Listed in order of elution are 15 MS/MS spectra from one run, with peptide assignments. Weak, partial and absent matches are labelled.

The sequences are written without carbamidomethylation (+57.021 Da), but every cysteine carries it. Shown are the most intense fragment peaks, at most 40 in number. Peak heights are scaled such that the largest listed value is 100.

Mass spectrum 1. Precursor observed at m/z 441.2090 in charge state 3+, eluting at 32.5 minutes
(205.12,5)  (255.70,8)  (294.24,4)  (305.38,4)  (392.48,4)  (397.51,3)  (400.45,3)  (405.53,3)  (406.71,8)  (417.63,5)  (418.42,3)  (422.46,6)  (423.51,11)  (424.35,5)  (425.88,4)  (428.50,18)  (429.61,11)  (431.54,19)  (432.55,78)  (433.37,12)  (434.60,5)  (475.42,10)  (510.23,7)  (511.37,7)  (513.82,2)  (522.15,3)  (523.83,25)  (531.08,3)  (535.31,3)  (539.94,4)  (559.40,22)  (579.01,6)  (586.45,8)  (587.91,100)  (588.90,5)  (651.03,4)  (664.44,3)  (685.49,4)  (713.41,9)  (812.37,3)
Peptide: FGAPHVSDNYSK - 99%
Precursor error: -3.5 ppm
Bond coverage: 7 of 11
From protein: Serine/threonine-protein phosphatase 6 regulatory subunit 2 (Ppp6r2, Q8R3Q2)
Precursor neutral mass: 1320.605 Da
What each peak is: b2 (205.12); b5++ (255.70); b6++ (305.38); y8++ (475.42); b5 (510.23); y4 (511.37); y9++ (523.83); y10++ (559.40); y11++ (587.91); y6 (713.41); y7 (812.37)

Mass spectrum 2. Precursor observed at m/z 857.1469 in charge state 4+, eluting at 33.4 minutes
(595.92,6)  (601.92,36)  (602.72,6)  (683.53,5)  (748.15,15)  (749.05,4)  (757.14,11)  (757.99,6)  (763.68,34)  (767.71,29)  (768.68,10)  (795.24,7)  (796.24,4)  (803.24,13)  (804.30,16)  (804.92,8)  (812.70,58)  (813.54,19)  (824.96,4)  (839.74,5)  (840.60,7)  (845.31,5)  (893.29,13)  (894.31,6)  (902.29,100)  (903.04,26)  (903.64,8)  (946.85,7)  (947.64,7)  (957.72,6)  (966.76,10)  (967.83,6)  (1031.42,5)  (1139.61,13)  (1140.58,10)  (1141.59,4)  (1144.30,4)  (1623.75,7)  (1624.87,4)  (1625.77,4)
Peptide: LLQHPSTCSDPEEEPTAPPAGQHTPETQEGGK - 90%
Precursor error: +3.1 ppm
Bond coverage: 6 of 31
From protein: Tyrosine-protein kinase ABL2 (Abl2, Q4JIM5)
Precursor neutral mass: 3424.558 Da
What each peak is: y18+++ (601.92); b12++ (683.53); b13++ or y7 (748.15); y22-H2O+++ (757.14); y15++ (767.71); y16++ (803.24); b14++ (812.70); y18++ (902.29); y19-H2O++ (957.72); y19++ (966.76); y20++ (1031.42); b10 (1139.61); b10 isotope (1140.58); y22++ (1144.30); b14 (1623.75); b14 isotope (1624.87)

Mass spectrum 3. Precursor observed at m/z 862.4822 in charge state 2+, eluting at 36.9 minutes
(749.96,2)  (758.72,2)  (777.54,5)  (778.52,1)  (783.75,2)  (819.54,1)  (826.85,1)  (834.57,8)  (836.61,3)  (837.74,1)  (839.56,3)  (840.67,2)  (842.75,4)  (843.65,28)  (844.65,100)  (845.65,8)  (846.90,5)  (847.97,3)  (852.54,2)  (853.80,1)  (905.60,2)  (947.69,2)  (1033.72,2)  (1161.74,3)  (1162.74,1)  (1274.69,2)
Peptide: AHQILQQKPTQYLR - 90%
Precursor error: -1.8 ppm
Bond coverage: 4 of 13
From protein: 1-phosphatidylinositol 4,5-bisphosphate phosphodiesterase eta-2 (Plch2, A2AP18)
Precursor neutral mass: 1722.950 Da
What each peak is: y6 (777.54); y6 isotope (778.52); b7 (819.54); y9 (1161.74); y9 isotope (1162.74); y10 (1274.69)

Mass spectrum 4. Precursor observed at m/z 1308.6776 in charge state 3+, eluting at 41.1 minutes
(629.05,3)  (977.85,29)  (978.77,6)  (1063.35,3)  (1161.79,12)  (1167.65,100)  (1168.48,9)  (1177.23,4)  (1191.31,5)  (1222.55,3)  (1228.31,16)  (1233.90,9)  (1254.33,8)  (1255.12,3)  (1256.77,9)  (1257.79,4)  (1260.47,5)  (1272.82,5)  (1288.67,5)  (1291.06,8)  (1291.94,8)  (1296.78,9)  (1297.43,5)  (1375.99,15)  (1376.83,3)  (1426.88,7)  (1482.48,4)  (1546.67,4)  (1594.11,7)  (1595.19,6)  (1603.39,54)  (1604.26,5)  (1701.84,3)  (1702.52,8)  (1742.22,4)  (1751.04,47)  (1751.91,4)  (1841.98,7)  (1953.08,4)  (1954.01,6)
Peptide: QPQAPPTPQQTPATQTQGLPTQAQATPQHQQQHLLK - 60%
Precursor neutral mass: 3923.011 Da
What each peak is: y10++ (629.05); y17++ (977.85); y32+++ (1167.65); y21++ (1177.23); b34+++ (1222.55); y34+++ (1233.90); y10 (1256.77); y10 isotope (1257.79); y25++ (1375.99); y31++ (1701.84); b19-H2O (1953.08); y17 (1954.01)

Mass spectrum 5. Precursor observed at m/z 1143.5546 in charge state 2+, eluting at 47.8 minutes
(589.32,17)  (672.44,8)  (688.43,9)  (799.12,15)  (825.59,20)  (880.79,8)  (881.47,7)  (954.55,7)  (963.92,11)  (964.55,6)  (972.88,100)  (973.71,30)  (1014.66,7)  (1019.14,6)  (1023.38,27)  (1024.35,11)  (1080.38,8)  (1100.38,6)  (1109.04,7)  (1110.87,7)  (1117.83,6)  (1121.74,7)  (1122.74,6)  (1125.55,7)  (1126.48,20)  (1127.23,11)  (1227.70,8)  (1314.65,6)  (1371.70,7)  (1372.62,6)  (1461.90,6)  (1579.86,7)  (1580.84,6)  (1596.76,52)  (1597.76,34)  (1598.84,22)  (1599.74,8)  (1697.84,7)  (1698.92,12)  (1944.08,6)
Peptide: AGITPSYPQGSSWEHVSNNVR - 99%
Precursor error: +5.3 ppm
Bond coverage: 8 of 20
From protein: Tectonin beta-propeller repeat-containing protein 1 (Tecpr1, Q80VP0)
Precursor neutral mass: 2285.095 Da
What each peak is: y5 (589.32); b7-H2O (672.44); y6 (688.43); y14++ (799.12); y7 (825.59); y17++ (972.88); y18++ (1023.38); y10 (1227.70); y12 (1371.70); y12 isotope (1372.62); b14 (1461.90); y14-NH3 (1579.86); y14 (1596.76); y14 isotope (1597.76); b16 (1697.84); y17 (1944.08)

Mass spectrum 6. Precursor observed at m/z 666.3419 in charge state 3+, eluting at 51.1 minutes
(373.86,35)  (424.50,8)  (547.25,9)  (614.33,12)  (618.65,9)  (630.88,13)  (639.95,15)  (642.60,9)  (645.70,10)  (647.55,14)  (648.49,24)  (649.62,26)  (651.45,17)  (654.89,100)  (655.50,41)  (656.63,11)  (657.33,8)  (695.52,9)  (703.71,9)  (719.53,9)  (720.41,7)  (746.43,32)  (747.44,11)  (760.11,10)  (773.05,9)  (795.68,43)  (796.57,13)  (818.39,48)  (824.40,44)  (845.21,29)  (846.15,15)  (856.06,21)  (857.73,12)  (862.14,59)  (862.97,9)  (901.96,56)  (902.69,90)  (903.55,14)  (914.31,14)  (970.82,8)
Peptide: GHNVALWAVSDKGDVLCR - 99%
Precursor error: +4.5 ppm
Bond coverage: 9 of 17
From protein: Tectonin beta-propeller repeat-containing protein 1 (Tecpr1, Q80VP0)
Precursor neutral mass: 1996.004 Da
What each peak is: y7++ (424.50); y4 (547.25); b12-H2O++ (630.88); b12++ (639.95); y17+++ (647.55); y12++ (703.71); y6 (719.53); y13++ (760.11); y14++ (795.68); y15++ (845.21); y16++ (901.96); y17++ (970.82)

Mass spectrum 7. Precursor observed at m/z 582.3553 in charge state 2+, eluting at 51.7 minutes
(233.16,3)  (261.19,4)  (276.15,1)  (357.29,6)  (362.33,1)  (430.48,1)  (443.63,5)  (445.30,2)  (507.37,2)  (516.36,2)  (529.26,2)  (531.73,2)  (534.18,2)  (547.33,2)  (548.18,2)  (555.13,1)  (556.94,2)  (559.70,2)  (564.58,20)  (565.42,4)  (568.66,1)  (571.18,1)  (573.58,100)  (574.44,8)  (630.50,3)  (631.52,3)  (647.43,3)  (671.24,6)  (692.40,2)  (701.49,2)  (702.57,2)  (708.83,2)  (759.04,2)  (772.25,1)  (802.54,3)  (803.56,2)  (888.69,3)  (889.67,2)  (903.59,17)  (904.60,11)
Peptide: IFTTATVVLAK - 99%
Precursor error: -0.1 ppm
Bond coverage: 4 of 10
From protein: Ras-specific guanine nucleotide-releasing factor 2 (Rasgrf2, P70392)
Precursor neutral mass: 1162.696 Da
What each peak is: a2 (233.16); b2 (261.19); b5-H2O (516.36); b5 (534.18); parent-H2O++ (573.58); y6 (630.50); y7 (701.49); y8 (802.54); y9 (903.59); y9 isotope (904.60)

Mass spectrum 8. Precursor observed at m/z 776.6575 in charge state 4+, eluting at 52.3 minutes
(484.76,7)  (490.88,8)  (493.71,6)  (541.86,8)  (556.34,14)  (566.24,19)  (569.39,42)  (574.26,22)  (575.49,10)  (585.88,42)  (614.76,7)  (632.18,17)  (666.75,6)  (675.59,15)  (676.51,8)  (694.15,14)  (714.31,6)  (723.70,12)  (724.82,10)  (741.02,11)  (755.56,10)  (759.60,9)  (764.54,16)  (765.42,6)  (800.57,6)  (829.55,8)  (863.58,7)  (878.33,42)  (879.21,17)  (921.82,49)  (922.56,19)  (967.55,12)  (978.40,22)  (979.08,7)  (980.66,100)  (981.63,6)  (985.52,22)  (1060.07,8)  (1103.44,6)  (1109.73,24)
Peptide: SGPVHHGQVSYISPPIHLDSELERPPVR - 90%
Precursor error: +0.3 ppm
Bond coverage: 6 of 27
From protein: Adhesion G protein-coupled receptor L3 (Adgrl3, Q80TS3)
Precursor neutral mass: 3102.601 Da
What each peak is: b10++ (493.71); y9++ (541.86); y15+++ (585.88); y16+++ (614.76); b12++ (632.18); b13++ (675.59); b8 (800.57); y15++ (878.33); y16++ or y24+++ (921.82); y17++ or y8-NH3 (978.40); y19++ (1103.44)

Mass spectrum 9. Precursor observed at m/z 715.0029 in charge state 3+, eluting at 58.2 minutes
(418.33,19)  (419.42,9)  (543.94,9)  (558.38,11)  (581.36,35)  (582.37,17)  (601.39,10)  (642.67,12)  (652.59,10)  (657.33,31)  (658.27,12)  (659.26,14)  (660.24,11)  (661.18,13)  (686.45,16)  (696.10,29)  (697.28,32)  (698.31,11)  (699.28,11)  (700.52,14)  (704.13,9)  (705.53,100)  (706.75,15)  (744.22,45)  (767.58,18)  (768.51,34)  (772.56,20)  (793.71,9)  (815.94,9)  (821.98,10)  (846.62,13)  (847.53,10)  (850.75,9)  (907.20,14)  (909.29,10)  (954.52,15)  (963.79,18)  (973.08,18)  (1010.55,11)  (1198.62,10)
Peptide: SIELDVSDGPDNEPILCNR - 90%
Precursor error: -1.4 ppm
Bond coverage: 6 of 18
From protein: Inactive phospholipase C-like protein 1 (Plcl1, Q3USB7)
Precursor neutral mass: 2141.987 Da
What each peak is: b5 (558.38); y11++ (642.67); b6 (657.33); b6 isotope (658.27); b13++ (686.45); y12++ (700.52); b7 or y13++ (744.22); y6 (772.56); y14++ (793.71); y15++ (850.75)

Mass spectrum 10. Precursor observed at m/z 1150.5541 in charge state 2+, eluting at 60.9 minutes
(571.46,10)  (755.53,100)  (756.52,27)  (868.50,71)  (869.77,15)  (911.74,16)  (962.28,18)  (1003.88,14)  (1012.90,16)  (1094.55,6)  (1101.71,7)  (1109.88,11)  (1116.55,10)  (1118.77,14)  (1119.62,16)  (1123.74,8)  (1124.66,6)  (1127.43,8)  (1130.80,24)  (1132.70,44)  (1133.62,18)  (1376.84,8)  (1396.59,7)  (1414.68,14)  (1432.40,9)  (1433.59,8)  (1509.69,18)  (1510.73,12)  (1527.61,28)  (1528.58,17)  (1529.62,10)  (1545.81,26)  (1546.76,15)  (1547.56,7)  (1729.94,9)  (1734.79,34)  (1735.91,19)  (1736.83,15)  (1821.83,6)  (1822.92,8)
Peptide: LYTTSPNM[Oxidation]EESYLPSPDVLK - 90%
Precursor error: +0.3 ppm
Bond coverage: 9 of 19
From protein: Inactive phospholipase C-like protein 2 (Plcl2, Q8K394)
Precursor neutral mass: 2299.094 Da
What each peak is: y5 (571.46); y7 (755.53); y7 isotope (756.52); y8 (868.50); y16++ (911.74); y17++ (962.28); y18++ (1012.90); y10-NH3 (1101.71); y10 (1118.77); y12 (1376.84); b12-H2O (1414.68); b13-H2O (1527.61); b13-H2O isotope (1528.58); b13 (1545.81); b13 isotope (1546.76); b15 (1729.94); y15 (1734.79); y15 isotope (1735.91); y16 (1821.83); y16 isotope (1822.92)

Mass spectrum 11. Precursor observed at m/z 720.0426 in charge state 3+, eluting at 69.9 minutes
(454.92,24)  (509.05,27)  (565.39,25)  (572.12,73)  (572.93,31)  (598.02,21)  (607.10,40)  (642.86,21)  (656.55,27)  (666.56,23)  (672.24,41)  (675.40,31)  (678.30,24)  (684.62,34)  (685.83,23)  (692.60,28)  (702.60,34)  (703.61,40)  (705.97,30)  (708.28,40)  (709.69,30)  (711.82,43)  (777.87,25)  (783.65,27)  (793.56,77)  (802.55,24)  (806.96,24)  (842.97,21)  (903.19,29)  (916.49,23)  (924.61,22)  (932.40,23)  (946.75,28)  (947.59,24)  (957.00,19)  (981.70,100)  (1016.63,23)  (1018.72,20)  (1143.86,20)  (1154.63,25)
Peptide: KPWLTECTPVYVQYFVK - 90%
Precursor error: +4.2 ppm
Bond coverage: 6 of 16
From protein: Plasma membrane calcium-transporting ATPase 2 (Atp2b2, Q9R0K7)
Precursor neutral mass: 2157.106 Da
What each peak is: b8++ (509.05); y9++ (572.12); b10-H2O++ (598.02); b10++ (607.10); y5-H2O (666.56); y5 (684.62); y11++ (702.60); y6 (783.65); y7 (946.75); b15++ (957.00); b8 (1016.63)

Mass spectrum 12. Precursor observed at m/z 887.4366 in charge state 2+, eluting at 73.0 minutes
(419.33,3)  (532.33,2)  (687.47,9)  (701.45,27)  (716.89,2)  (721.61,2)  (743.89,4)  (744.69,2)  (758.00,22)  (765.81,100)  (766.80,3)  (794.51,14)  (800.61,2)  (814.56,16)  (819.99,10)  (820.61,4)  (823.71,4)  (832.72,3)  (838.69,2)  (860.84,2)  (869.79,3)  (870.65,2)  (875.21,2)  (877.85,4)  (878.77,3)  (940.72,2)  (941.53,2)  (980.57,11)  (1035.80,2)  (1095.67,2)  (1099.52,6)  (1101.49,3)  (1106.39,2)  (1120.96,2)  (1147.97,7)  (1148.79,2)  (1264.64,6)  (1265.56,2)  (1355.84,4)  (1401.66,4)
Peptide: RFDLFDFCYHLLK - 90%
Precursor error: -6.9 ppm
Bond coverage: 10 of 12
From protein: Cytoplasmic FMR1-interacting protein 2 (Cyfip2, Q5SQX6)
Precursor neutral mass: 1772.859 Da
What each peak is: b3 (419.33); b4 (532.33); b10++ (701.45); b11++ (758.00); b6 (794.51); b12++ (814.56); b7 (941.53); y7 (980.57); y8 (1095.67); b8 (1101.49); b9 (1264.64); b9 isotope (1265.56); y10 (1355.84); b10 (1401.66)

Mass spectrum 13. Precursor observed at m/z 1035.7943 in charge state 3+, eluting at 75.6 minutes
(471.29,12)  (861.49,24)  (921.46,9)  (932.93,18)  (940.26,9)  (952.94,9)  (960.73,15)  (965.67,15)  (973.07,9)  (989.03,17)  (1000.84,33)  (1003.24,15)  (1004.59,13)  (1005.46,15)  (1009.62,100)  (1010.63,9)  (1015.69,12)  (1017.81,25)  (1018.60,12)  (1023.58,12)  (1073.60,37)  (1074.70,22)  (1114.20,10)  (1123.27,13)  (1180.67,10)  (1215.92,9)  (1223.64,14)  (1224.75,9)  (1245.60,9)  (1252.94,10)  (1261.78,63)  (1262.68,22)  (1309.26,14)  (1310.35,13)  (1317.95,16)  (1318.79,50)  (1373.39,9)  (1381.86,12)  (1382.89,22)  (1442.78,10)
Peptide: SSMDEGTAGSEAMATEEM[Oxidation]SNLVNYIQPVK - 20%; SSM[Oxidation]DEGTAGSEAMATEEMSNLVNYIQPVK - 20%; SSMDEGTAGSEAM[Oxidation]ATEEMSNLVNYIQPVK - 15%
Localization is not certain.
Precursor neutral mass: 3104.361 Da
What each peak is (best match): y4 (471.29); y7 (861.49); y9 (1073.60); y9 isotope (1074.70); b22++ or b12 (1123.27); b24++ (1261.78); b25-H2O++ (1309.26); b25++ (1317.95)

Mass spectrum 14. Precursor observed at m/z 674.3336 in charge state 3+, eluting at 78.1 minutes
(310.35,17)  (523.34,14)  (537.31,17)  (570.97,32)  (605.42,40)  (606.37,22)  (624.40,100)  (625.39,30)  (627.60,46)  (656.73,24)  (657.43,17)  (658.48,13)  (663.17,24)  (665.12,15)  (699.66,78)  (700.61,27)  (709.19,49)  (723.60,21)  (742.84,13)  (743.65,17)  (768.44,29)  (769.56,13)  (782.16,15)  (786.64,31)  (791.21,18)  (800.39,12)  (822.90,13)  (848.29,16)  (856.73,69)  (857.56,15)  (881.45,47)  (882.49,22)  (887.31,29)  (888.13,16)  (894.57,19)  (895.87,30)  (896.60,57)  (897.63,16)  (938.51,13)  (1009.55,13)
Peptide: VMGFGLYLMDGNVSNIYK - 99%
Precursor error: -0.4 ppm
Bond coverage: 10 of 17
From protein: Cytoplasmic FMR1-interacting protein 2 (Cyfip2, Q5SQX6)
Precursor neutral mass: 2019.979 Da
What each peak is: y2 (310.35); y4 (537.31); y10++ (570.97); b6 (605.42); y5 (624.40); y5 isotope (625.39); y11++ (627.60); b13++ (699.66); y12++ (709.19); y6 (723.60); b14++ (742.84); b7 (768.44); b7 isotope (769.56); b16++ (856.73); b8 (881.45); b8 isotope (882.49); y8 (894.57); y16++ (895.87); y9 (1009.55)

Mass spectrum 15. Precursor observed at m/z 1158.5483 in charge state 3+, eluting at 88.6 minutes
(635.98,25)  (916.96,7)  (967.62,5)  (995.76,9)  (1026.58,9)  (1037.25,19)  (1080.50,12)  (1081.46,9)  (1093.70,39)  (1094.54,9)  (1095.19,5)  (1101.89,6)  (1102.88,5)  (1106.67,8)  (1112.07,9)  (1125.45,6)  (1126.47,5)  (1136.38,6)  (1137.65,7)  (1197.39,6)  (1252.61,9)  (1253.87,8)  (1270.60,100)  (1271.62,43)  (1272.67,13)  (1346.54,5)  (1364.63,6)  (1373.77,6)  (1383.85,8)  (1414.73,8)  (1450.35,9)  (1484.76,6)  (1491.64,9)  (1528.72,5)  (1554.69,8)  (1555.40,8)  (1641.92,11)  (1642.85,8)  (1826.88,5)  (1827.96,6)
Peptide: FVVLDDDYIGDEFIGQYTIPFECLQTGYR - 90%
Precursor error: +1.7 ppm
Bond coverage: 11 of 28
From protein: Inactive phospholipase C-like protein 2 (Plcl2, Q8K394)
Precursor neutral mass: 3472.623 Da
What each peak is: y10++ (635.98); y15++ (916.96); b8 (967.62); b17++ (995.76); y8 (1026.58); b18-H2O++ (1037.25); b9 (1080.50); b9 isotope (1081.46); b19-H2O++ (1093.70); b10 (1137.65); b11 (1252.61); y10 (1270.60); y10 isotope (1271.62); y11 (1383.85); y12 (1484.76); b13 (1528.72); b14 (1641.92); b14 isotope (1642.85); b16 (1826.88); b16 isotope (1827.96)

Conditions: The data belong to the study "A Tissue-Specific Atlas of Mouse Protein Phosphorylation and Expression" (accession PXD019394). The analysed material came from Mus musculus. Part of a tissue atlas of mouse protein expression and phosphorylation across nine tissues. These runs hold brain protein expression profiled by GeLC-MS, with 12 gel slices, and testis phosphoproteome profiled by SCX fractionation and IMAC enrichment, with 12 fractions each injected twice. Digestion: trypsin. Tandem mass spectra were obtained on LTQ Orbitrap by means of CID fragmentation. Fragment tolerance: 0.5 m/z.